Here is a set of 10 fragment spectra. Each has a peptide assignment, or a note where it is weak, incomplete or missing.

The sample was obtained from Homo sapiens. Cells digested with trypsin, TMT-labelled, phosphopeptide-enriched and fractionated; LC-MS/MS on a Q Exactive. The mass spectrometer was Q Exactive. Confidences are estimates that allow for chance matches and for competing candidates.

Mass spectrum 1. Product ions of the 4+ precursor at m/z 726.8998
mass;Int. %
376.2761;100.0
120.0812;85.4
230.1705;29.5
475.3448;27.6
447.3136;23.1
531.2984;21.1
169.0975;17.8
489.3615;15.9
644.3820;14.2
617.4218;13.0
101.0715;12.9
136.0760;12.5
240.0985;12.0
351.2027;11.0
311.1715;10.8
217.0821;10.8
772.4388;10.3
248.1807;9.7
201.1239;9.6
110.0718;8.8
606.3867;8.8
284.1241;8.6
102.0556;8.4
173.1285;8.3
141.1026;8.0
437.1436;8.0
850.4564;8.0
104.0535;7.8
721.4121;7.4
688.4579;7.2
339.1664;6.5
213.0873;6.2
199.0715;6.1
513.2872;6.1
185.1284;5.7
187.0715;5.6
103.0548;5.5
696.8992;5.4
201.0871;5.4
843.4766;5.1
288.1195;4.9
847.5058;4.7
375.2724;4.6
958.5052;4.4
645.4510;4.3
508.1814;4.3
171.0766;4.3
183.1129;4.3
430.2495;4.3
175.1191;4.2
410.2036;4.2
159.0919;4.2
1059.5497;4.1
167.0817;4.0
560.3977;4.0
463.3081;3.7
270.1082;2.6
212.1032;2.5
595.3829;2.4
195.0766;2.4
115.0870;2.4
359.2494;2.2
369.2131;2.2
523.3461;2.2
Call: [TMT6plex]-AETIQADTPALSLIAETVEDMVK[TMT6plex] with an M+1 precursor, probability 99%
Neutral mass: 2903.570 Da (M+1 peak)
Annotated peaks: immonium Q = 101.0715, immonium E = 102.0556, immonium M = 104.0535, whole tag = 230.1705, ADT-H2O internal = 270.1082, ADT internal = 288.1195, y1-NH3 = 359.2494, PALS internal = 369.2131, y1 = 376.2761, b2 = 430.2495, y2 = 475.3448, b3-H2O = 513.2872, b3 = 531.2984, PALSLI internal = 595.3829, y3 = 606.3867, b4 = 644.3820, y4 = 721.4121, b5 = 772.4388, b6 = 843.4766, y5 = 850.4564, b7 = 958.5052, b8 = 1059.5497

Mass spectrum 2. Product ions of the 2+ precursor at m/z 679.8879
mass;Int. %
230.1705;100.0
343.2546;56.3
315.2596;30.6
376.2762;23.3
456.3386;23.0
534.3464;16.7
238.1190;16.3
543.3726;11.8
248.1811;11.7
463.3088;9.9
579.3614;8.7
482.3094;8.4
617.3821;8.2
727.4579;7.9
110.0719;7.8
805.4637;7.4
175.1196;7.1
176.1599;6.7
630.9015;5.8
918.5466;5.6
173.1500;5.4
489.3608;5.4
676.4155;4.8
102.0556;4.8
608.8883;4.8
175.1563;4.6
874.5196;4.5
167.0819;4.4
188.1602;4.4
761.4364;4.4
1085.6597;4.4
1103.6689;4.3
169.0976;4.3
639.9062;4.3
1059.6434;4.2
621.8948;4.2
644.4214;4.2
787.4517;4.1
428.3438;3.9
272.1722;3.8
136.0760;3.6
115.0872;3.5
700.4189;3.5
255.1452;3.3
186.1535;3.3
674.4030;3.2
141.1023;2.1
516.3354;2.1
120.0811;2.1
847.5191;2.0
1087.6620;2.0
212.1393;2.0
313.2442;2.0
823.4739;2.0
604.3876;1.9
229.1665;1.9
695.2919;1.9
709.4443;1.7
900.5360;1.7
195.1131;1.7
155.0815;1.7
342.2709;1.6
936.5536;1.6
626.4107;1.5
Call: [TMT6plex]-IISTT[Phospho]ASK[TMT6plex], probability 98%
Neutral mass: 1357.761 Da
Annotated peaks: whole tag = 230.1705, a1 = 315.2596, b1 = 343.2546, y1 = 376.2762, a2 = 428.3438, b2 = 456.3386, y2 = 463.3088, y3-H2O = 516.3354, y3 = 534.3464, b3 = 543.3726, y4-H3PO4 = 617.3821, b4-H2O = 626.4107, prec-H3PO4++ = 630.9015, b4 = 644.4214, b5-H3PO4 = 727.4579, y6-H3PO4 = 805.4637, y7-H3PO4 = 918.5466

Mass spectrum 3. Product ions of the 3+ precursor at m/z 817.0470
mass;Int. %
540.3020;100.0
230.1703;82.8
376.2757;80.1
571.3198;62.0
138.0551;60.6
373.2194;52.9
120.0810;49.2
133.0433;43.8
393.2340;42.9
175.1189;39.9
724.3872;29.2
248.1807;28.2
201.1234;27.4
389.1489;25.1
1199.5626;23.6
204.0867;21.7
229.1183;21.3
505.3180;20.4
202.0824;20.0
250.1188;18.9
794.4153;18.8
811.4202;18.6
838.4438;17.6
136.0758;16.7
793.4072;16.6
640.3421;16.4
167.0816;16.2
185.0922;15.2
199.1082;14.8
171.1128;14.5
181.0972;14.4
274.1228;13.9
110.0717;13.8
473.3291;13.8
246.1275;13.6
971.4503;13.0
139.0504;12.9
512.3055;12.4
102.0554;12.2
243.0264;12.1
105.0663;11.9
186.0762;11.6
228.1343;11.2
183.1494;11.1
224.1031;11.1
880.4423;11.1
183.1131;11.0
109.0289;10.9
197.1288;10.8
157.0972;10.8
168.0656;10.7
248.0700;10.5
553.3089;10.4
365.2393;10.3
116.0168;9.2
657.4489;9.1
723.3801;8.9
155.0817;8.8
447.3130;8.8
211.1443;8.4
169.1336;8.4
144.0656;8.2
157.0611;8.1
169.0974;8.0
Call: [TMT6plex]-YFPSSC[Carbamidomethyl]LDLNSPTS[Phospho]PTPTR, probability 90%
Neutral mass: 2448.119 Da
Annotated peaks: immonium F = 120.0810, immonium C(cam) = 133.0433, immonium Y = 136.0758, y1 = 175.1189, whole tag = 230.1703, a1 = 365.2393, y3 = 373.2194, C[Carbamidomethyl]LD internal = 389.1489, b1 = 393.2340, a2 = 512.3055, b2 = 540.3020, y5-H2O = 553.3089, y5 = 571.3198, y6-H3PO4 = 640.3421, b4 = 724.3872, b5-H2O = 793.4072, b5 = 811.4202, y8-H3PO4 = 838.4438, b6 = 971.4503, b8 = 1199.5626

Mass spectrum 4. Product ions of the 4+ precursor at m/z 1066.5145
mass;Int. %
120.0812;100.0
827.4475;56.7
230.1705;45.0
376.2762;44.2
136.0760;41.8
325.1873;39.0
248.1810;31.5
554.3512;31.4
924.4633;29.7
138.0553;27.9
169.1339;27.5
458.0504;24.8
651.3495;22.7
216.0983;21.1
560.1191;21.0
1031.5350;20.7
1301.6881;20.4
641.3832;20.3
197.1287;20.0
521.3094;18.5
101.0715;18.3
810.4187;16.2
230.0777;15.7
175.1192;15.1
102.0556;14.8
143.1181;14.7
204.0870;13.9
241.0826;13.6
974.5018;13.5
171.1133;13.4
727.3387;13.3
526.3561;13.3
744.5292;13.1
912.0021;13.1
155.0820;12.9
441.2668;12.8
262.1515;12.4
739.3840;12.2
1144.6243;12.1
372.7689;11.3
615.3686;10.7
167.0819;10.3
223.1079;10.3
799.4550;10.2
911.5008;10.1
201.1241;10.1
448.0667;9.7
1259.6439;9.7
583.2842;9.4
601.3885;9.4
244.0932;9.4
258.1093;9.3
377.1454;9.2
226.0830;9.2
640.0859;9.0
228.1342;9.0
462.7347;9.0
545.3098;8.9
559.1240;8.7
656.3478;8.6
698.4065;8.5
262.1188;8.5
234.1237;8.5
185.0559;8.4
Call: no reliable match
Neutral mass: 4262.029 Da

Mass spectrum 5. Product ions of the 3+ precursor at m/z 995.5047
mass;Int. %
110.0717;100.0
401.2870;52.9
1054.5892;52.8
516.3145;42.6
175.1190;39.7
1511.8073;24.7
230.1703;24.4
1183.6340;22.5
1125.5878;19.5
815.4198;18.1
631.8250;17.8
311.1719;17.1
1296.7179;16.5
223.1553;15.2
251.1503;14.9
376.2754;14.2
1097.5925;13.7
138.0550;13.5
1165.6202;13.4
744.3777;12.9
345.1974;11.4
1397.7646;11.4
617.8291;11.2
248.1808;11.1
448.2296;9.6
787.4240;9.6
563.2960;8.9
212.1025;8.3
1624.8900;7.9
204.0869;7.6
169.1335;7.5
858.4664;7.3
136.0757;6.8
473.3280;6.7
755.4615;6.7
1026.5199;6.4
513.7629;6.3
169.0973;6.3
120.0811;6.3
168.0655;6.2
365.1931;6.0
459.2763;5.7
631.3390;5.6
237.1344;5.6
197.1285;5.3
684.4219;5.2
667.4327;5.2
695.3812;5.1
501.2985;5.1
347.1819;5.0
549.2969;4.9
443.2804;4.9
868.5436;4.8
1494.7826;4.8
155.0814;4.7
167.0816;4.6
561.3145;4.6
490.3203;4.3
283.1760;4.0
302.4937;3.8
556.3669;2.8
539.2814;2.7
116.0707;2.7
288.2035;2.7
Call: [TMT6plex]-DRSSS[Phospho]APNVHINTIEPVNIDDLIR, probability 45% / [TMT6plex]-DRSS[Phospho]SAPNVHINTIEPVNIDDLIR, probability 25% / [TMT6plex]-DRS[Phospho]SSAPNVHINTIEPVNIDDLIR, probability 25%
Neutral mass: 2983.492 Da
Annotated peaks for the leading candidate: immonium H = 110.0717, AP internal = 169.0973, PV-CO internal = 169.1335, y1 = 175.1190, PV internal = 197.1285, PN internal = 212.1025, whole tag = 230.1703, VH internal = 237.1344, b2++ = 251.1503, y2 = 288.2035, PNV internal = 311.1719, b1 = 345.1974, HIN internal = 365.1931, y3 = 401.2870, PNVH internal = 448.2296, b2 = 501.2985, b8-H3PO4++ = 513.7629, y4 = 516.3145, PVNID internal = 539.2814, PNVHI internal = 561.3145, b9-H3PO4++ = 563.2960, y5 = 631.3390, b10-H3PO4++ = 631.8250, b5-H3PO4 = 744.3777, b6-H3PO4 = 815.4198, y7 = 858.4664, b8-H3PO4 = 1026.5199, y9 = 1054.5892, b9-H3PO4 = 1125.5878, y10-H2O = 1165.6202, y10 = 1183.6340, y11 = 1296.7179, y12 = 1397.7646, y13-NH3 = 1494.7826, y13 = 1511.8073, y14 = 1624.8900

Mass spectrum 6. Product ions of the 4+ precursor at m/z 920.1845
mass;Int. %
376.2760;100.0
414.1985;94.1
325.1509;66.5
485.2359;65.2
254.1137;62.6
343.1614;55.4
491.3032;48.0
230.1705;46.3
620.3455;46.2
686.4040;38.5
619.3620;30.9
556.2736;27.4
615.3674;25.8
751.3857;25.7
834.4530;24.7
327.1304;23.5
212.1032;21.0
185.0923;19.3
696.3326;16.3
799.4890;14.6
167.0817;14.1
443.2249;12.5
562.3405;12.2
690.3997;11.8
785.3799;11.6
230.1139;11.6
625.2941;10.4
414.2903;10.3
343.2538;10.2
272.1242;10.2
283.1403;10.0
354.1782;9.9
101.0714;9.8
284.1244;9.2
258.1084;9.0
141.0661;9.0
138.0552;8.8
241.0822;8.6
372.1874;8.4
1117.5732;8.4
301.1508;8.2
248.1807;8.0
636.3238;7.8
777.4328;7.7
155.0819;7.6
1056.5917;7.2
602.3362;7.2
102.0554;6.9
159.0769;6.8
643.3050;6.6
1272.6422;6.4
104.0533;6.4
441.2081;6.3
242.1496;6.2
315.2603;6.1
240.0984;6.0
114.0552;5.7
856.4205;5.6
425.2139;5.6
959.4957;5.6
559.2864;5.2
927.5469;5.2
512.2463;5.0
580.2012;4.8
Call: no confident match
Neutral mass: 3676.709 Da

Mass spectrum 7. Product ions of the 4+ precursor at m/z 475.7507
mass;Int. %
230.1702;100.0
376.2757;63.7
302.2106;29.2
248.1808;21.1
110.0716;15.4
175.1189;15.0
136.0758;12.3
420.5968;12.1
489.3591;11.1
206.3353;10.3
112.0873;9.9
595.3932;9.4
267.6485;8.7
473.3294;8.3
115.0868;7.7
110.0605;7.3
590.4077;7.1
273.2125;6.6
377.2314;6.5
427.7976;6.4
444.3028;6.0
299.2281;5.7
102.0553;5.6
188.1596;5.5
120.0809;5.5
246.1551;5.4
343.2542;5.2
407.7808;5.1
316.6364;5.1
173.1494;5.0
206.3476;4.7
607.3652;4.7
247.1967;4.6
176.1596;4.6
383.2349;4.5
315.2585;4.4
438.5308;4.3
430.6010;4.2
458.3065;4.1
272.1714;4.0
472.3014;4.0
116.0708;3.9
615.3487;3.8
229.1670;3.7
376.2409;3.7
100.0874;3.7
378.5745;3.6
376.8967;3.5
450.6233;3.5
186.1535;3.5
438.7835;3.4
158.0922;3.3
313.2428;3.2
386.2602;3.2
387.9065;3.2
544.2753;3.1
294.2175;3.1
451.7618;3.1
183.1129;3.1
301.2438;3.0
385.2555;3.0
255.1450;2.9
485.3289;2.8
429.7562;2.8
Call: unidentified
Neutral mass: 1898.974 Da

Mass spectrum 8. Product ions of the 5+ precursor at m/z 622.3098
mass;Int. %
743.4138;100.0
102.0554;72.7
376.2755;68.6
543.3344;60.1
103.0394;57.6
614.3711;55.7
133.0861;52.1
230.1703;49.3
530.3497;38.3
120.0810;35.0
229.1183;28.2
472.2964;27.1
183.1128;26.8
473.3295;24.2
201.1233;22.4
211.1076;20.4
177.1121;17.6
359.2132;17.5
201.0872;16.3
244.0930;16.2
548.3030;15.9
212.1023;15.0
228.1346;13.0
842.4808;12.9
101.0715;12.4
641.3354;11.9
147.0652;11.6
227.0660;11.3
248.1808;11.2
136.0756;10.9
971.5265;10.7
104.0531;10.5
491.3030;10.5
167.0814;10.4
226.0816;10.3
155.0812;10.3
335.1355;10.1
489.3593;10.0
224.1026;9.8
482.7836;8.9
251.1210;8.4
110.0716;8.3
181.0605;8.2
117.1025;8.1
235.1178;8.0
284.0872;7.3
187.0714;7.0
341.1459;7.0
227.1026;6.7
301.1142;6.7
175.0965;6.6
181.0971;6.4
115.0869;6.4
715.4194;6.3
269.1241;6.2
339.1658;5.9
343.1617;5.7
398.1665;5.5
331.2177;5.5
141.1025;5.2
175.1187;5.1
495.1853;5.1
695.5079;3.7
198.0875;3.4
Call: [TMT6plex]-ELAAEVEVQDGPNEDGEMFMRPGK[TMT6plex] with an M+1 precursor, probability 95%
Neutral mass: 3106.513 Da (M+1 peak)
Annotated peaks: immonium Q = 101.0715, immonium E = 102.0554, immonium M = 104.0531, immonium F = 120.0810, GP internal = 155.0812, GE internal = 187.0714, AE internal = 201.0872, EV-CO internal = 201.1233, EV-H2O internal = 211.1076, PN internal = 212.1023, VQ internal = 228.1346, EV internal = 229.1183, whole tag = 230.1703, QD internal = 244.0930, GPN internal = 269.1241, QDG internal = 301.1142, a1 = 331.2177, PNE internal = 341.1459, VQD internal = 343.1617, b1 = 359.2132, y1 = 376.2755, QDGP internal = 398.1665, b2 = 472.2964, y6++ = 482.7836, y3 = 530.3497, b3 = 543.3344, y7++ = 548.3030, b4 = 614.3711, y9++ = 641.3354, a5 = 715.4194, b5 = 743.4138, b6 = 842.4808, b7 = 971.5265

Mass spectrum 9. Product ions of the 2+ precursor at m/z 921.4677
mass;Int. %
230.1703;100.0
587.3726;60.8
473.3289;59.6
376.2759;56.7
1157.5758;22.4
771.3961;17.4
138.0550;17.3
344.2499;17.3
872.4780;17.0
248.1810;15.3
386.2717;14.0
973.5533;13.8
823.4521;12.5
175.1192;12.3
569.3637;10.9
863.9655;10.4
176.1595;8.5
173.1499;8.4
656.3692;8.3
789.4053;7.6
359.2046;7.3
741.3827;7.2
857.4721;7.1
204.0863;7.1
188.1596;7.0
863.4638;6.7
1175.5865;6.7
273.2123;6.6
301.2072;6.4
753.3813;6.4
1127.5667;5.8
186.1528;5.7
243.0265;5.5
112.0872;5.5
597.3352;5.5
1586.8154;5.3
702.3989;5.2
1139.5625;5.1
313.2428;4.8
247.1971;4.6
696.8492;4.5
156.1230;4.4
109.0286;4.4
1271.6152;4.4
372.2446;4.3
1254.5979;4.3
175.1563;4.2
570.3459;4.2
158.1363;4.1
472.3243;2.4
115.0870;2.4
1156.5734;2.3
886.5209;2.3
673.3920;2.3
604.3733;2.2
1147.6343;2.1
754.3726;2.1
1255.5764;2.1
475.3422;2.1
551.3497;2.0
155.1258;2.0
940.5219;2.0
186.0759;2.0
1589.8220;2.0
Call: [TMT6plex]-RNS[Phospho]SDSAIDNPK[TMT6plex], probability 90%
Neutral mass: 1840.921 Da
Annotated peaks: immonium R-NH3 = 112.0872, whole tag = 230.1703, y1 = 376.2759, b1 = 386.2717, a2 = 472.3243, y2 = 473.3289, y3-H2O = 569.3637, y3-NH3 = 570.3459, y3 = 587.3726, b4-H3PO4 = 656.3692, y4 = 702.3989, b5-H3PO4 = 771.3961, prec-H3PO4++ = 872.4780, y6 = 886.5209, y7 = 973.5533, b9-H3PO4 = 1157.5758, b10-H3PO4 = 1271.6152

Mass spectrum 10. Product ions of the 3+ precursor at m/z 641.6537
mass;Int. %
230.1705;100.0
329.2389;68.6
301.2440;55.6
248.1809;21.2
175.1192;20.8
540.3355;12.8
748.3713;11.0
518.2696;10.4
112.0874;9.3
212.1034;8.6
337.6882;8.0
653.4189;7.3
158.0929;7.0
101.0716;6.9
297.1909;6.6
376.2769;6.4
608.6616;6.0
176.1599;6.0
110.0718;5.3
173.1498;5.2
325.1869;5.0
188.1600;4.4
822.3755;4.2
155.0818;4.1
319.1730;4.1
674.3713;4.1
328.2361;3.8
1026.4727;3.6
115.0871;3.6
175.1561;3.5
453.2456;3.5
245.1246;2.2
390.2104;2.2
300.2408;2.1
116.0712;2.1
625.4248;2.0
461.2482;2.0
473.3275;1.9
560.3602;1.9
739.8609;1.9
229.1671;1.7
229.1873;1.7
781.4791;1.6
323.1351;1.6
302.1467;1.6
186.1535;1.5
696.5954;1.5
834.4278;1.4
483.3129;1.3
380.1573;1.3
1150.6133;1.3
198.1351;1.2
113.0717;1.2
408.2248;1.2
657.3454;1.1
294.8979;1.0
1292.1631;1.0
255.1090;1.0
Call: [TMT6plex]-VPGGLQGS[Phospho]QDRGAAGSR with an M+1 precursor, probability 99%
Neutral mass: 1921.939 Da (M+1 peak)
Annotated peaks: immonium Q = 101.0716, immonium R-NH3 = 112.0874, PG internal = 155.0818, y1-NH3 = 158.0929, y1 = 175.1192, PGG internal = 212.1034, whole tag = 230.1705, y2-NH3 = 245.1246, a1 = 301.2440, y3-NH3 = 302.1467, y3 = 319.1730, PGGL internal = 325.1869, b1 = 329.2389, y7++ = 337.6882, y4 = 390.2104, PGGLQ internal = 453.2456, y5 = 461.2482, b3 = 483.3129, y6 = 518.2696, b4 = 540.3355, prec-H3PO4+++ = 608.6616, a5 = 625.4248, b5 = 653.4189, y7-NH3 = 657.3454, y7 = 674.3713, y16-H3PO4++ = 748.3713, b6 = 781.4791, b10-H3PO4 = 1150.6133